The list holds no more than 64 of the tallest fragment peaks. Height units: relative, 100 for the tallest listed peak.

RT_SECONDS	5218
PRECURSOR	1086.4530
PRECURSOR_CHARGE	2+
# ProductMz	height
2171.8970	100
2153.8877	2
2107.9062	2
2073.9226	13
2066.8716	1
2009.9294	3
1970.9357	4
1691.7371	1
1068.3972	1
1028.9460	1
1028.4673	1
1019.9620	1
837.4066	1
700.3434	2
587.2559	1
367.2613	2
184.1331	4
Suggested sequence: HGGTAYIHQDGS[+79.9663]EHVM[+15.9949]HLS
How sure: speculative, 35%
Lower-ranked matches: HGGTAYIHQDGSEHVM[+15.9949]HLS[+79.9663], speculative, 20%
Matched peaks, assuming the first: 587.2559 (b6), 700.3434 (b7), 837.4066 (b8), 2066.8716 (b18), 2171.8970 (prec)

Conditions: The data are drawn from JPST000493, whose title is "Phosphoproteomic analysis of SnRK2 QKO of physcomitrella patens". The sample: organism: Physcomitrella patens. Proteins were digested with trypsin. The peptides were measured on TripleTOF 5600.